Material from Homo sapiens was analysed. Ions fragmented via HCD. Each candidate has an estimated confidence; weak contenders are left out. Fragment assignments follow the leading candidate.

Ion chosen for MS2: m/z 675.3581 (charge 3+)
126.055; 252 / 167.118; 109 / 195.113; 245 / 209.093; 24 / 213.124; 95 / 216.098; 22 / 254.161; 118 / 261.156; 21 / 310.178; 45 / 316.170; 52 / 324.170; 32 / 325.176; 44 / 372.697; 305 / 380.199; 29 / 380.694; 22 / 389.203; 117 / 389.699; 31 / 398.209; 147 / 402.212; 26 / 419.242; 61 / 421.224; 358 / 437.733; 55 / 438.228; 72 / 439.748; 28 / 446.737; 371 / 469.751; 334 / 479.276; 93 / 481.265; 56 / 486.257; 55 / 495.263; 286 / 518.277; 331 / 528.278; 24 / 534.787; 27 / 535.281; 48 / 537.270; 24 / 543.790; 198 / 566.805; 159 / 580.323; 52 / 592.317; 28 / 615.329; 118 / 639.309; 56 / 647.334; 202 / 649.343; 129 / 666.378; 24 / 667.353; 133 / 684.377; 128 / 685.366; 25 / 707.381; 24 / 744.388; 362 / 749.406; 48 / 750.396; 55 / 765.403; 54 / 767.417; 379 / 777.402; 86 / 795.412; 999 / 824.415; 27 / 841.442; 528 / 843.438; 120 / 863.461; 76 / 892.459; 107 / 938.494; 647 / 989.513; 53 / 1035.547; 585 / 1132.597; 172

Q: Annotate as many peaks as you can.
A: 795.412: b7, 938.494: y8, 1035.547: y9, 841.442: y7, 767.417: a7, 446.737: b8(2+), 744.388: y6, 421.224: y7(2+), 469.751: y8(2+), 518.277: y9(2+), 372.697: y6(2+), 495.263: b9(2+), 195.113: PP internal, 647.334: y5, 543.790: b10(2+), 1132.597: y10, 566.805: y10(2+), 398.209: b7(2+), 667.353: b6, 649.343: b6-H2O, 843.438: b16-NH3(2+), 254.161: b2, 615.329: y11(2+), 389.203: b7-H2O(2+), 167.118: PP-CO internal, 892.459: b8, 479.276: b4, 777.402: b7-H2O, 438.228: b8-NH3(2+), 419.242: y3, 639.309: PPQTSQ internal, 486.257: b9-H2O(2+), 437.733: b8-H2O(2+), 989.513: b9, 580.323: b5, 535.281: b10-NH3(2+), 325.176: b6-H2O(2+), 324.170: y5(2+), 389.699: b7-NH3(2+), 592.317: b11(2+), 534.787: b10-H2O(2+), 824.415: y7-NH3, 402.212: y3-NH3, 216.098: SQ internal

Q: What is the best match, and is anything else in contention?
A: RPPQTSQPPPPPPPMPFR
Conf.: very strong, 99%

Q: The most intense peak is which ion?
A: m/z 795.412, ion b7, the first 7 residues (RPPQTSQ), charge 1+.

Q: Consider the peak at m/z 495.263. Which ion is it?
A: The m/z 495.263 peak is b9(2+), meaning the first 9 residues (RPPQTSQPP), charge 2+.